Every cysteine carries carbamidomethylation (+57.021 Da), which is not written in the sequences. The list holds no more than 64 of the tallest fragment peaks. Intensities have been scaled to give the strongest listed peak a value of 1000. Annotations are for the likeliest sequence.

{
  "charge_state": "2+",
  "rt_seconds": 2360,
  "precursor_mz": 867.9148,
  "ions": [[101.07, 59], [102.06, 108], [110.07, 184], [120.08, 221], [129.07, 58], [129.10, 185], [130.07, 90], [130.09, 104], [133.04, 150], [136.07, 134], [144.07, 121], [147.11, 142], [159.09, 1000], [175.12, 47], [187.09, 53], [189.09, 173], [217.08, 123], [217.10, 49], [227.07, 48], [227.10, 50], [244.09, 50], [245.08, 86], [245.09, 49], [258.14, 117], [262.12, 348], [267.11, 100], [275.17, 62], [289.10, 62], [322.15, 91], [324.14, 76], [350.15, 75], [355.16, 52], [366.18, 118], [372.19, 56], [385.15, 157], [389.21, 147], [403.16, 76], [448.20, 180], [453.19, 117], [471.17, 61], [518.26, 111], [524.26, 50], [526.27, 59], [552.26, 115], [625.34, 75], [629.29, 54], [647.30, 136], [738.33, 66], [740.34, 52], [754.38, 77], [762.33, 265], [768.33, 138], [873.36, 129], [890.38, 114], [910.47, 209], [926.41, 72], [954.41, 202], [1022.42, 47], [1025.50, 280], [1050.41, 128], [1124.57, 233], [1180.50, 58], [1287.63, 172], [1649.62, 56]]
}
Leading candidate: none found
Observed mass: 1733.815 Da

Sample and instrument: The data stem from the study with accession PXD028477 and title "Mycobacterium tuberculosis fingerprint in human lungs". The study covers Homo sapiens and Mycobacterium tuberculosis H37Rv. Experimental condition: material: exhaled breath condensate; extract: total protein, trypsin digest. Cleaved with trypsin. Instrument of acquisition: Q Exactive HF-X.